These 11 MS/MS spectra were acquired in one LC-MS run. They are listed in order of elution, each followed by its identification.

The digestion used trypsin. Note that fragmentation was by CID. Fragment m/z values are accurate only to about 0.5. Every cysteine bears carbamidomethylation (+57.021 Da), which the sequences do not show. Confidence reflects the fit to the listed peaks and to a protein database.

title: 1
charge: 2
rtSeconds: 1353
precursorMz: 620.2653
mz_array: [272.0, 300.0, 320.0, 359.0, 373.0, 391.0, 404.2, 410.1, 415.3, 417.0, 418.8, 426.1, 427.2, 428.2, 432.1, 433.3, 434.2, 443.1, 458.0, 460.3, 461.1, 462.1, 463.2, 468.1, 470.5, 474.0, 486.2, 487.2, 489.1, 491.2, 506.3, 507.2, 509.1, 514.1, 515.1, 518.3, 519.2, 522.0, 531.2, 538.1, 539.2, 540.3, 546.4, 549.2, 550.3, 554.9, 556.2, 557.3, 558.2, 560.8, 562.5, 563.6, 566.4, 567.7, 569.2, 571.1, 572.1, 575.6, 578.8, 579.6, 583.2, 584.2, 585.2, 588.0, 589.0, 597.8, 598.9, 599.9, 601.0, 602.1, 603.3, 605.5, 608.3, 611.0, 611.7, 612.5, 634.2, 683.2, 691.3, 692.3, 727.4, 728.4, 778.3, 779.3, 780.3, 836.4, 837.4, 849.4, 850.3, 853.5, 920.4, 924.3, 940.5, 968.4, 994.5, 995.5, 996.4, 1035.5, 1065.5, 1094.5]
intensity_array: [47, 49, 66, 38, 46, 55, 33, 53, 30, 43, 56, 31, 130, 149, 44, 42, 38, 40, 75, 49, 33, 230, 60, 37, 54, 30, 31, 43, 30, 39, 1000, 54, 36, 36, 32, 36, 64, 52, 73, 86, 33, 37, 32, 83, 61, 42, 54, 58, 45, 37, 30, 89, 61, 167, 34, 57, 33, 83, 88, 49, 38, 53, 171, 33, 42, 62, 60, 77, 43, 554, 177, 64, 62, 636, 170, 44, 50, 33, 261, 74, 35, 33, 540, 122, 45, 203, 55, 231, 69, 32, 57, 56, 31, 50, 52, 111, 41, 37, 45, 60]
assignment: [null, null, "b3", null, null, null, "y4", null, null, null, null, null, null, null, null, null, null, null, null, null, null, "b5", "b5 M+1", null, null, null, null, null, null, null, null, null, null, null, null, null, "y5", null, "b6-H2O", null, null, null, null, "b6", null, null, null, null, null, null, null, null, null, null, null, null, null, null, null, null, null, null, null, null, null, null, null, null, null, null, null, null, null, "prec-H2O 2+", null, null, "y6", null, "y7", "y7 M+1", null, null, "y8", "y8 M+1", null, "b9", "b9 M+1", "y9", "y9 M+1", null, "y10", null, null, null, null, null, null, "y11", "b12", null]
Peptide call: FGDAASGDDASAR
Confidence: very strong, 99%
Alternative assignments: none
Cleavages seen: 9 of 12
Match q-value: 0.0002

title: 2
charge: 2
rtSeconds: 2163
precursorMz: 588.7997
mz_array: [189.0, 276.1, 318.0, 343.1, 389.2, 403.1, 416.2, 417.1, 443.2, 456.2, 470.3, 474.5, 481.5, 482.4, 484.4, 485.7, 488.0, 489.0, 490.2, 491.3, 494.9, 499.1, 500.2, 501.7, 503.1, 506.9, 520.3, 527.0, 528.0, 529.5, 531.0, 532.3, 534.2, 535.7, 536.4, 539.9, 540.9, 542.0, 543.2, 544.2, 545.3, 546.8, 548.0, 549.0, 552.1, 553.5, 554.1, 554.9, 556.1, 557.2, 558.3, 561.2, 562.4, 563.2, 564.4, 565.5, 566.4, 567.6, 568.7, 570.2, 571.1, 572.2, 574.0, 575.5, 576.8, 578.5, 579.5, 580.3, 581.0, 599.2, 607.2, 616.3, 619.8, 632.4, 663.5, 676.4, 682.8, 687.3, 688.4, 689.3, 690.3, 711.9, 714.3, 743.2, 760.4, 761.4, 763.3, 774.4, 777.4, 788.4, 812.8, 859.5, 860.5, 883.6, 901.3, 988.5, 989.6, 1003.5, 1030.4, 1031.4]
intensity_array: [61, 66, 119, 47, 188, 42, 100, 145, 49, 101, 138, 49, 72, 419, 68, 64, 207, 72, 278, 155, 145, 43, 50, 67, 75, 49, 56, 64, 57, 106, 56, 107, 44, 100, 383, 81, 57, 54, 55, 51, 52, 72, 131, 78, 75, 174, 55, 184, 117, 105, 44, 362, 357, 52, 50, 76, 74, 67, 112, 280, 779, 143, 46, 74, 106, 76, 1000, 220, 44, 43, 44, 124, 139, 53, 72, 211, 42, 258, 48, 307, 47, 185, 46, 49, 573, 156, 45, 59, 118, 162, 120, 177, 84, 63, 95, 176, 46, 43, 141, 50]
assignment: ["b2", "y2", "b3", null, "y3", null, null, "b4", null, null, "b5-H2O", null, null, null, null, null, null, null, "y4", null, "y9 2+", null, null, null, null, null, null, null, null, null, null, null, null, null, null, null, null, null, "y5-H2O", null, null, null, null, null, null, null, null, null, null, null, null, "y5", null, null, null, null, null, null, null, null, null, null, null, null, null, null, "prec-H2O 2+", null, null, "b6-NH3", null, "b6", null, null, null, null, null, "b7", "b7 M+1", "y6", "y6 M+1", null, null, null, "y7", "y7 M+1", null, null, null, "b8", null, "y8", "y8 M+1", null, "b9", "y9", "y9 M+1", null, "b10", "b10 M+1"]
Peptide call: GMEVAQATLEK
Confidence: very strong, 99%
Alternative assignments: none
Cleavages seen: 9 of 10
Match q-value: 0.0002

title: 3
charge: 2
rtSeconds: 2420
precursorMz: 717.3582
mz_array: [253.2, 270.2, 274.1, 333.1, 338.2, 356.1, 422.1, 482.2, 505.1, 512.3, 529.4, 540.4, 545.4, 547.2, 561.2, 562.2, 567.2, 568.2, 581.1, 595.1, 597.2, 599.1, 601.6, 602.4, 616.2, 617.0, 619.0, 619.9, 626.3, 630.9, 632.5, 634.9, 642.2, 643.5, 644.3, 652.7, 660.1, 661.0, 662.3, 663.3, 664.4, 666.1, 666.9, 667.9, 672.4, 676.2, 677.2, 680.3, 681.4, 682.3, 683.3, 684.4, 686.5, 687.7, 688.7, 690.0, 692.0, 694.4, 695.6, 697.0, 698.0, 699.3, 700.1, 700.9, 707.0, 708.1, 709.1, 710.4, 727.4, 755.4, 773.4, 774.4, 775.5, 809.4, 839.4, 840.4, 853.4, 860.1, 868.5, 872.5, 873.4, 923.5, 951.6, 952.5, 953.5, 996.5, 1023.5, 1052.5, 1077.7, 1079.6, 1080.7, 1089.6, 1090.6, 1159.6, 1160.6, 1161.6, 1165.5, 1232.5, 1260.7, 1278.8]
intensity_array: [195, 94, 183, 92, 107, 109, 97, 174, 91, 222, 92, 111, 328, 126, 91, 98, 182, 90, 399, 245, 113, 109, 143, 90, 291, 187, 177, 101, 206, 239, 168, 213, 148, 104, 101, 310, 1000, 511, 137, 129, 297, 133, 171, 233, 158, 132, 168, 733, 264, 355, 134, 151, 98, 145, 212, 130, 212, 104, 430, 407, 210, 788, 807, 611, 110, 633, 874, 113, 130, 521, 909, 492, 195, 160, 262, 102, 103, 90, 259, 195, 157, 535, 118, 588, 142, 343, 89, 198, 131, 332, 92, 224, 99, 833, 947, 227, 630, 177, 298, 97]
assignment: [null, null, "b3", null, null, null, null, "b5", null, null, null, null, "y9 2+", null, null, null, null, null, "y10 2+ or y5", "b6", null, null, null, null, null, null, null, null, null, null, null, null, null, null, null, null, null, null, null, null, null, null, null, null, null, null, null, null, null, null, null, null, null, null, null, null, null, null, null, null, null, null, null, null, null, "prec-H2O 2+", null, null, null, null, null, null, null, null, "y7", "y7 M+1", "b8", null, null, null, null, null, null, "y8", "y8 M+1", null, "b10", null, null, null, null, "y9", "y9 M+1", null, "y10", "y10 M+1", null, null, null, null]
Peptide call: AMAAHLEELGYTK
Confidence: very strong, 99%
Alternative assignments: none
Cleavages seen: 6 of 12
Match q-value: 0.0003

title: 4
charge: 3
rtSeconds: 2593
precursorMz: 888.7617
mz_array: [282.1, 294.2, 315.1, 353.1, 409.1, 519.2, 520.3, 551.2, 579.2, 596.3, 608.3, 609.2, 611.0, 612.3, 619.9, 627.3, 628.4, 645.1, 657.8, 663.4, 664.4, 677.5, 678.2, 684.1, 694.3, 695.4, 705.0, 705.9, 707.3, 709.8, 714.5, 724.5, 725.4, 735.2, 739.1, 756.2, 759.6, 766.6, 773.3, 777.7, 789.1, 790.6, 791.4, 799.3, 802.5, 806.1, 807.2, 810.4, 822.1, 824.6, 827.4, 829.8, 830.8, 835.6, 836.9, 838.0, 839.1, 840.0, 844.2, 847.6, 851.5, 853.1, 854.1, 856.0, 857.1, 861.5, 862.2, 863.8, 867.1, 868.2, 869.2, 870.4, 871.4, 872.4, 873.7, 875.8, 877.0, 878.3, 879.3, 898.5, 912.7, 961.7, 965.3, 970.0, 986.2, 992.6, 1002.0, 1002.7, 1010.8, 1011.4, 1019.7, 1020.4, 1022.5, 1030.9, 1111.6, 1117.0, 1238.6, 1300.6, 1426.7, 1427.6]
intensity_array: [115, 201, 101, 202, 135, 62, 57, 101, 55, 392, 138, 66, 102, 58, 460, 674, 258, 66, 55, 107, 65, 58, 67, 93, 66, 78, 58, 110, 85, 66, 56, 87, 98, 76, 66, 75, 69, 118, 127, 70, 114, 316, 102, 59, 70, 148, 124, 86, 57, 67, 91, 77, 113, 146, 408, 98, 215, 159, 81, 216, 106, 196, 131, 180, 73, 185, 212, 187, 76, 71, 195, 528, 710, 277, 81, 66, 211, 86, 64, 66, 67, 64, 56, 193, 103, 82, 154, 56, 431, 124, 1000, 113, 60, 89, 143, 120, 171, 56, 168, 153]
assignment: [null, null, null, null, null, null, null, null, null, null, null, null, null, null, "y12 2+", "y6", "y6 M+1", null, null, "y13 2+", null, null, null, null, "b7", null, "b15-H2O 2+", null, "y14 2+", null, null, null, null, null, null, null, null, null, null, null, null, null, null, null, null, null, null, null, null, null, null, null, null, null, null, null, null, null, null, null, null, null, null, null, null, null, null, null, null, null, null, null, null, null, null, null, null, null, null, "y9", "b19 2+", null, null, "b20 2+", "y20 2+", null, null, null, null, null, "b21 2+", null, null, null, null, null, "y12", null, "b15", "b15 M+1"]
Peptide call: SAITAHIPGSTSESSPENGDVPSPQAK
Confidence: strong, 90%
Alternative assignments: none
Cleavages seen: 8 of 26
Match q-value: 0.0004

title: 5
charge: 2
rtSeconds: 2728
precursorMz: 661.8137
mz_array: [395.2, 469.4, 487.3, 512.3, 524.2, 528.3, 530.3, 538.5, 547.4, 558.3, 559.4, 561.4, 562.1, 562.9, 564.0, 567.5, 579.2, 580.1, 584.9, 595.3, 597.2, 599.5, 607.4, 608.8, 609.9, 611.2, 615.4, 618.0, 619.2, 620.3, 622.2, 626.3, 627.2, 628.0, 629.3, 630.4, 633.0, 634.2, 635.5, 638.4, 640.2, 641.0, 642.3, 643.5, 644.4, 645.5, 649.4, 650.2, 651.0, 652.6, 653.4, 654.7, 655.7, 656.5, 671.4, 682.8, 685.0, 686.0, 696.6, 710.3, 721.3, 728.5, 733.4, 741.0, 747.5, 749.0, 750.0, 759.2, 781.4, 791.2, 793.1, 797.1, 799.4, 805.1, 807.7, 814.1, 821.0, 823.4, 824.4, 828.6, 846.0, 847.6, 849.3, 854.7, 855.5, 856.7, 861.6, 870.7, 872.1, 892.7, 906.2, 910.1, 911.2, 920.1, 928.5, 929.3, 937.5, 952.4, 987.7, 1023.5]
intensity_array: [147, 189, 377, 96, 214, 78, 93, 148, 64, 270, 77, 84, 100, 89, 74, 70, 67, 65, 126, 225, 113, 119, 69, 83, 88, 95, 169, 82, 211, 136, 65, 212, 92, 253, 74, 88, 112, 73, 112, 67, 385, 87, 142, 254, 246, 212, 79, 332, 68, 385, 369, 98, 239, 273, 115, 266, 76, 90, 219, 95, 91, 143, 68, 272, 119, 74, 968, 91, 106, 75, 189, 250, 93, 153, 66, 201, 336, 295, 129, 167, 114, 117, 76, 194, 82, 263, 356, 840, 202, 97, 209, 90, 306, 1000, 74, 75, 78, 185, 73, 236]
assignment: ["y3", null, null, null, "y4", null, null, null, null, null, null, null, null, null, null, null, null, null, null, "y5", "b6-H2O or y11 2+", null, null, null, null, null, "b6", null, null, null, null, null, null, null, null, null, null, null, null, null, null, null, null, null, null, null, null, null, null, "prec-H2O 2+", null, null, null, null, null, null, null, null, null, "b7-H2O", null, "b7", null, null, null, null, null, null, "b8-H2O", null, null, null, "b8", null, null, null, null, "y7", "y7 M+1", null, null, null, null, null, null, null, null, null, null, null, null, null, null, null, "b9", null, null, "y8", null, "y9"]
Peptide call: EAVAEDLAEGYR
Confidence: strong, 90%
Alternative assignments: none
Cleavages seen: 7 of 11
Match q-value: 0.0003

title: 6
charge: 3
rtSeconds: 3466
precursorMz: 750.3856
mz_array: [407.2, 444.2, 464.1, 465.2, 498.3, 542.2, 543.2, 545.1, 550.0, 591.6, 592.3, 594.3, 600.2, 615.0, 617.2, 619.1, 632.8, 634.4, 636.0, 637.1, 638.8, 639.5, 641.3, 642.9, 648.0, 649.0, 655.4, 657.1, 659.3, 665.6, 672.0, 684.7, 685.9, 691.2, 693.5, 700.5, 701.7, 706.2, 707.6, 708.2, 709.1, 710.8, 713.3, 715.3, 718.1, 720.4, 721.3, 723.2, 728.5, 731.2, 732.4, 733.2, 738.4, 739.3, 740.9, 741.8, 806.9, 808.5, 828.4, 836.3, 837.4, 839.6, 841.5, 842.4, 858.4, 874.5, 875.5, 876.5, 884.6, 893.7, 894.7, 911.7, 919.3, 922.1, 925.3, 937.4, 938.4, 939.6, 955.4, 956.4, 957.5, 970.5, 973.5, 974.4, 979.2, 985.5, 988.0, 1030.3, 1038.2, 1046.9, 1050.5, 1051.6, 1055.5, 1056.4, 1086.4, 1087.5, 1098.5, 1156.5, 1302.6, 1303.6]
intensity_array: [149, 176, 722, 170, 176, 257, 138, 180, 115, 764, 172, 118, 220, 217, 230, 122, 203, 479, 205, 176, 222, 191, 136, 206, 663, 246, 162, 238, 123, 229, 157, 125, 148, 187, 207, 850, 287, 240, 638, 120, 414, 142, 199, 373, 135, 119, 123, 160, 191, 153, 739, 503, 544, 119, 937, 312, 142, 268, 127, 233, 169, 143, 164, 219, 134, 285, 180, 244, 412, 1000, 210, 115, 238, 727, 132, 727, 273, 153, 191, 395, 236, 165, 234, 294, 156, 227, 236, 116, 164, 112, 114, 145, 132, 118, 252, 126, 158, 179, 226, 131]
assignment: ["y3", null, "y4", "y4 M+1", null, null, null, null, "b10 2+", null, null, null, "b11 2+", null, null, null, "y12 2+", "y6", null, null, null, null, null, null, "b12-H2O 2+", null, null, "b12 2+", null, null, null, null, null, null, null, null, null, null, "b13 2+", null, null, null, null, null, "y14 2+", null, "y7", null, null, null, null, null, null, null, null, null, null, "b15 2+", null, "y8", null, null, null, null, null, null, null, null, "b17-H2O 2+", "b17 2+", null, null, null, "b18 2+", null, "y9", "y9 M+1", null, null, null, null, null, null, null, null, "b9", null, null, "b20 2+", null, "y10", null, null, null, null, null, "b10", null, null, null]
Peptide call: IQTDKDNGIITITDSGIGMTR
Confidence: very strong, 99%
Alternative assignments: none
Cleavages seen: 11 of 20
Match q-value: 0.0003

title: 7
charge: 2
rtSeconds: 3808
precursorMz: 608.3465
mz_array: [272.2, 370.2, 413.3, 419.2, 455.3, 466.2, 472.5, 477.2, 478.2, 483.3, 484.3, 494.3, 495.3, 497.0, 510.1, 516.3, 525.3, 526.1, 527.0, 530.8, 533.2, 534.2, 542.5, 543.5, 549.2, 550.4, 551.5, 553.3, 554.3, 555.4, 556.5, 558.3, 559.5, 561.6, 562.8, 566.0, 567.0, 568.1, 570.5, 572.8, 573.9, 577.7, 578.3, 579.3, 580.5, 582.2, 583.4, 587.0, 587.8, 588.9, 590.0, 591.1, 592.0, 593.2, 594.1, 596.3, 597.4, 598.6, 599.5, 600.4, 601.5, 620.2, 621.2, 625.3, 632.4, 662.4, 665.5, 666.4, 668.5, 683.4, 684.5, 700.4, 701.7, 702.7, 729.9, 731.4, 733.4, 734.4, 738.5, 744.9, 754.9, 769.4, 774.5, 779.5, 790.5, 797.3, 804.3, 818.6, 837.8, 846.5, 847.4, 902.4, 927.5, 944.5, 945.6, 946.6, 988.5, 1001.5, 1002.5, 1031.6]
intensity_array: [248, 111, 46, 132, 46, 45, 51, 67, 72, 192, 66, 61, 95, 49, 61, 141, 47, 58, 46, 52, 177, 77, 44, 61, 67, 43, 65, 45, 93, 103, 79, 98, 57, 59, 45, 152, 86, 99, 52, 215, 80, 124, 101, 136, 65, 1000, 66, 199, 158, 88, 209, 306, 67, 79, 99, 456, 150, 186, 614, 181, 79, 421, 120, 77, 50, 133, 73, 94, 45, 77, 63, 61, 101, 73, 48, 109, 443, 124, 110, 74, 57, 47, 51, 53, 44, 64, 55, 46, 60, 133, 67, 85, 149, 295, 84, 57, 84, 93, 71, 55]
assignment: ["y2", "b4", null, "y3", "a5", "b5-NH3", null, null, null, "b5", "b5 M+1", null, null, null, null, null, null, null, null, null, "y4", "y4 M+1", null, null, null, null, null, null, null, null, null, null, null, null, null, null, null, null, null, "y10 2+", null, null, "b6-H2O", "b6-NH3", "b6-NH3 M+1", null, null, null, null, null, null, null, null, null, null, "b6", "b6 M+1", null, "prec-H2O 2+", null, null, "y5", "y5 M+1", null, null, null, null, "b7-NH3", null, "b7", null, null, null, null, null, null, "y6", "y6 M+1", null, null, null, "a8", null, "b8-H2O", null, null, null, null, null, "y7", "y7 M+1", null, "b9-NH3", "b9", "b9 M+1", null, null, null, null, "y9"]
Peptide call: ALNALLSNFPR
Confidence: very strong, 99%
Alternative assignments: none
Cleavages seen: 8 of 10
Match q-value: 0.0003

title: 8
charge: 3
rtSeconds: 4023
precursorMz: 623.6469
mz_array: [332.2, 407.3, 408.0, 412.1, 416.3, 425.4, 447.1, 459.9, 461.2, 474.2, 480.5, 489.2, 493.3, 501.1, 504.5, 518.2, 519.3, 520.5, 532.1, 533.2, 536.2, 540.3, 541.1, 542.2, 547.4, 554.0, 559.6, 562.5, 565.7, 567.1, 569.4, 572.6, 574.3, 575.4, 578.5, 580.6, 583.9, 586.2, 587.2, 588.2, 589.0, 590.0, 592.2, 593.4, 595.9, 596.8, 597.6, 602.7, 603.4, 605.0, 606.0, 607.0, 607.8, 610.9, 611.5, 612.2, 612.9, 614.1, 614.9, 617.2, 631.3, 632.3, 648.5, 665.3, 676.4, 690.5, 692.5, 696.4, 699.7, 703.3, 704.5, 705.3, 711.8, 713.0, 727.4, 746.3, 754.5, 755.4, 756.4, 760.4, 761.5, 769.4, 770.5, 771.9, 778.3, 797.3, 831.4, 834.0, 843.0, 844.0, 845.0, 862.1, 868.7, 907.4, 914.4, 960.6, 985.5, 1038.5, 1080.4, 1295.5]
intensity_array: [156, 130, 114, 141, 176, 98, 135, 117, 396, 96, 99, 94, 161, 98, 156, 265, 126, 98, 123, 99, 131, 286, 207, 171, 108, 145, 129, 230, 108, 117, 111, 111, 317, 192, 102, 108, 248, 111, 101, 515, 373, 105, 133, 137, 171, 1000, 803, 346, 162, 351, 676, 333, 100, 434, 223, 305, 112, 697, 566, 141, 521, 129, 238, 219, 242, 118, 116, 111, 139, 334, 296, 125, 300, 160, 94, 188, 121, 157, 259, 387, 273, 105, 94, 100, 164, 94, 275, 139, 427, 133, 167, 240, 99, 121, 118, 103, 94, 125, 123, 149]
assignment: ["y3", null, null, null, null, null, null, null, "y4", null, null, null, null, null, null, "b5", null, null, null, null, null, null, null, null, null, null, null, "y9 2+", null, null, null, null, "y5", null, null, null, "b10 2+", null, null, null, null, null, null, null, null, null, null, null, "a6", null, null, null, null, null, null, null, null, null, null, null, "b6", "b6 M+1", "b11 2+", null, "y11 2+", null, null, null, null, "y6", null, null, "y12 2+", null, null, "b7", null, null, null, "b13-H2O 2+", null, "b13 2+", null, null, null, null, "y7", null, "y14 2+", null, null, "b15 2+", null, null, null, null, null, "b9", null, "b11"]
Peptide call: LAYVALDYEQELENAK
Confidence: very strong, 99%
Alternative assignments: none
Cleavages seen: 11 of 15
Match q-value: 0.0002

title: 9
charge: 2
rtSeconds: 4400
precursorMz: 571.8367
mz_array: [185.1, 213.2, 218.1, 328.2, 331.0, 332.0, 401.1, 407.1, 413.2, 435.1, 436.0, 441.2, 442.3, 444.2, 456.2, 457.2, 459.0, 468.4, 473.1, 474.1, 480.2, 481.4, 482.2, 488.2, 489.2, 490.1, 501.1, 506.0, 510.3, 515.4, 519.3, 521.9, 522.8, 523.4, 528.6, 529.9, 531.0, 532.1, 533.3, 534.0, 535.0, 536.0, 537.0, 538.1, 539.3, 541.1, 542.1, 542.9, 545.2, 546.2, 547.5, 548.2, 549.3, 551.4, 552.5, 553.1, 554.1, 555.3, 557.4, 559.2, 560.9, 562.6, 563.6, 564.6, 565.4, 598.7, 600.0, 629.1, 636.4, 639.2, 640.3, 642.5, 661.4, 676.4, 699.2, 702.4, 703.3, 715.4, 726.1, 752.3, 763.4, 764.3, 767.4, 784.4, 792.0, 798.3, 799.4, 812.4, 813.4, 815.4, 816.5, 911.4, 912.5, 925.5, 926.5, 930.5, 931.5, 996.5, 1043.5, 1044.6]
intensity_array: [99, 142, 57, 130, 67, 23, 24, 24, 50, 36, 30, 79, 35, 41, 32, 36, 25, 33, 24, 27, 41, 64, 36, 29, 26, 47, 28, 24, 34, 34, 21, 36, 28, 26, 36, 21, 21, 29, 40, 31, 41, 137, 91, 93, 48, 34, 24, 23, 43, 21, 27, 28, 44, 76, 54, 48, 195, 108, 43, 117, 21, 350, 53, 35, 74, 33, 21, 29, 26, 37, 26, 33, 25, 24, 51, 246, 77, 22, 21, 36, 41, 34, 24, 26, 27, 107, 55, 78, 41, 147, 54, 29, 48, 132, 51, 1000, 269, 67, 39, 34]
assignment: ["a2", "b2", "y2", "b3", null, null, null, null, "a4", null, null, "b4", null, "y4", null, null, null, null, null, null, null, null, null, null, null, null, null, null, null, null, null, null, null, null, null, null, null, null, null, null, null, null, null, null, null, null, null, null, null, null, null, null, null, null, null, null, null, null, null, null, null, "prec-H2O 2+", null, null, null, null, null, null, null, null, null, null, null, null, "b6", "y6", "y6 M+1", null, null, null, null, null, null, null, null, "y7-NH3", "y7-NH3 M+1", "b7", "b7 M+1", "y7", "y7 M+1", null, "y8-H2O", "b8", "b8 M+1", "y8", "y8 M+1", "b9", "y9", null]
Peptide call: VLDLEELLAK
Confidence: very strong, 99%
Alternative assignments: none
Cleavages seen: 8 of 9
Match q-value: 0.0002

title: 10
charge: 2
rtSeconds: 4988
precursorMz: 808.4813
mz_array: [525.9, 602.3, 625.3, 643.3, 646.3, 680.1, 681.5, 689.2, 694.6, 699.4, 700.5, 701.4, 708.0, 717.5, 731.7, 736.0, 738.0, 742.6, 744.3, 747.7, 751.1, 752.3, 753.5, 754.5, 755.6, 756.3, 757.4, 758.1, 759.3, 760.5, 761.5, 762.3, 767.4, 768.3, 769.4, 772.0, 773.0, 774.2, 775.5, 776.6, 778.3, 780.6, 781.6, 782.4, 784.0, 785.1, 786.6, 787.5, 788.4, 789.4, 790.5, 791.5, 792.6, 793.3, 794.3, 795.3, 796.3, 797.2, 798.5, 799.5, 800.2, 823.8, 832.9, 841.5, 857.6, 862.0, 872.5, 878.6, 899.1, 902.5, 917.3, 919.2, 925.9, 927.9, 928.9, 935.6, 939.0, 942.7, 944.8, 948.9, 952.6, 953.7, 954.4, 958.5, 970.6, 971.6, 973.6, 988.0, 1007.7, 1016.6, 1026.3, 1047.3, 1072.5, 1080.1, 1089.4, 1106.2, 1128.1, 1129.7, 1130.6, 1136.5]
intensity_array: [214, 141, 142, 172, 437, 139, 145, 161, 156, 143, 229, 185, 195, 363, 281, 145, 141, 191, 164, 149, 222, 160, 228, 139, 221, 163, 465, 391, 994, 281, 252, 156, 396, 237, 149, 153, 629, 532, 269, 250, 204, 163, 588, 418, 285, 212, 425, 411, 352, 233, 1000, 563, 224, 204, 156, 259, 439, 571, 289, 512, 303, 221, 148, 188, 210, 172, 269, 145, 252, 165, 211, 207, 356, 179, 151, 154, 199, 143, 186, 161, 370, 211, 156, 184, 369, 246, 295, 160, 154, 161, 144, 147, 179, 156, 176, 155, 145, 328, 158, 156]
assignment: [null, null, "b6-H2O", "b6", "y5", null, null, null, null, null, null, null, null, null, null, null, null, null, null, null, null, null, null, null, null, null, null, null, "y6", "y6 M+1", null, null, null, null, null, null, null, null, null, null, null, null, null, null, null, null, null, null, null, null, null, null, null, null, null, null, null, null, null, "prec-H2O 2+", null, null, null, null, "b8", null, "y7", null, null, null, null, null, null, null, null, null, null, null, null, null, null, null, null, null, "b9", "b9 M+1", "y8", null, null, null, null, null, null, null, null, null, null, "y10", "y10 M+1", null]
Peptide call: LPYLGVTILPVQFR
Confidence: very strong, 99%
Alternative assignments: none
Cleavages seen: 5 of 13
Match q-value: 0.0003

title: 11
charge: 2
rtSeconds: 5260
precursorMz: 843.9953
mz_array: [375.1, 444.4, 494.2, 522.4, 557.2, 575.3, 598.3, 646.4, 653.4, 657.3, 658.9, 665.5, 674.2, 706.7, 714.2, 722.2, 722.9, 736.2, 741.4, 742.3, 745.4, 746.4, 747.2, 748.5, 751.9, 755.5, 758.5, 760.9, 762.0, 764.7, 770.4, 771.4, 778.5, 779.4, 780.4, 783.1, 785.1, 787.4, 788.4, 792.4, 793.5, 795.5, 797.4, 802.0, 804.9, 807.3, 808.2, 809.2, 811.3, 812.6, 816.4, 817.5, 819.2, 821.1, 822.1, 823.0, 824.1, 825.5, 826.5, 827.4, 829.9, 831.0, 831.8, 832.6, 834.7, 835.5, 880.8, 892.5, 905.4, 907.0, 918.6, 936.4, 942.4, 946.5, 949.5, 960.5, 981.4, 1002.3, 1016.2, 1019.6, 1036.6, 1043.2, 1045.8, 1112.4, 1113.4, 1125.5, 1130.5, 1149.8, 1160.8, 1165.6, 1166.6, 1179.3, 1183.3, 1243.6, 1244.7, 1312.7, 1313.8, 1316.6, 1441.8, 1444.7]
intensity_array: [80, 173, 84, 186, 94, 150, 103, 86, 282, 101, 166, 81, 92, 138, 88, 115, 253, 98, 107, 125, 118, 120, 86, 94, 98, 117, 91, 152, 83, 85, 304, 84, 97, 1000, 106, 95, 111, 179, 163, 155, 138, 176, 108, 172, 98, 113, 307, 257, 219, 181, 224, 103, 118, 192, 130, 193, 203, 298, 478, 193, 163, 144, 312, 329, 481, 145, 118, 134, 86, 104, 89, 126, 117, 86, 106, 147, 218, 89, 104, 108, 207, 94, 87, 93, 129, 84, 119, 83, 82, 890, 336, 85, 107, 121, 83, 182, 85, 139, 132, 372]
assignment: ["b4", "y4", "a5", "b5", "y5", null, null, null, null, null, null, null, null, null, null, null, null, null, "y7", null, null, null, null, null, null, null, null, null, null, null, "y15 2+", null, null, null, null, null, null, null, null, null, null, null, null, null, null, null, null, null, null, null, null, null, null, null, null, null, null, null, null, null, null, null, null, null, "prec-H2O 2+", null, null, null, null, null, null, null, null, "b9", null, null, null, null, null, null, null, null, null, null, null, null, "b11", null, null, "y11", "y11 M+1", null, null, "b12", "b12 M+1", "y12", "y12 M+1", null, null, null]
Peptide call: FVGAFPEVVLALPSLK
Confidence: strong, 90%
Alternative assignments: none
Cleavages seen: 6 of 15
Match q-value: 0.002